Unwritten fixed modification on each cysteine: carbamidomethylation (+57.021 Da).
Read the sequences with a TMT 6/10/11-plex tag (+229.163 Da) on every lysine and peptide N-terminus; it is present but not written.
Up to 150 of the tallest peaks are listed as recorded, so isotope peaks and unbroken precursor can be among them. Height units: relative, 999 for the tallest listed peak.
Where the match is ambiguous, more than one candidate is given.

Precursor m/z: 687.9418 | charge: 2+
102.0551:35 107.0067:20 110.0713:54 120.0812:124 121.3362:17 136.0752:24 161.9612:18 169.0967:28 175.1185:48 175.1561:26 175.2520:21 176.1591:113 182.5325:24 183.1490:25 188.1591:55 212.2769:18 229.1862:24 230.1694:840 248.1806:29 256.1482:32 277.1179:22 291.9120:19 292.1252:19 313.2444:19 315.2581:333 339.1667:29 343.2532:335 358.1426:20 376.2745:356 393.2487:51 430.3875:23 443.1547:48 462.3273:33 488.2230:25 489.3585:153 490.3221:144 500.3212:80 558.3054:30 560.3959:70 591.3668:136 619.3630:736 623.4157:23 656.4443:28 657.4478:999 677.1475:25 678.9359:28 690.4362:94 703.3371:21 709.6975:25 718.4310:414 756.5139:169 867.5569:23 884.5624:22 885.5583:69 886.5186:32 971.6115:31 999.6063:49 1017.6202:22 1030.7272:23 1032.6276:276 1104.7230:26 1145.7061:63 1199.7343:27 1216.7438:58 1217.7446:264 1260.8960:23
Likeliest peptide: IFEVPALK
Probability correct: 0.99
Calculated monoisotopic mass: 1373.8688 Da
Precursor error: +0.2 ppm
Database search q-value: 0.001
Protein's organism: Nematostella vectensis
Residues the ladder does not order: none
Interpreted peaks:
imm. E	102.0551
imm. F	120.0812
internal-PA	169.0967
cleaved tag	230.1694
internal-FE	277.1179
a(1)	315.2581
b(1)	343.2532
y(1)	376.2745
a(2)	462.3273
y(2)	489.3585
b(2)	490.3221
y(3)	560.3959
a(3)	591.3668
b(3)	619.3630
y(4)	657.4478
prec-H2O++	678.9359
a(4)	690.4362
b(4)	718.4310
y(5)	756.5139
y(6)	885.5583
b(6)	886.5186
a(7)	971.6115
b(7)	999.6063
y(7)	1032.6276

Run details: In terms of species, the sample is from Nematostella vectensis. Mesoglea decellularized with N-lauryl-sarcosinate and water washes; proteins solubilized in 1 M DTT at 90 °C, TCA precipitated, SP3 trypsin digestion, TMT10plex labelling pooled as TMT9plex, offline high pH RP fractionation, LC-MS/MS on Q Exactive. Conditions of this sample: material: decellularized mesoglea (extracellular matrix). The protease used was trypsin. The peptides were measured on Q Exactive.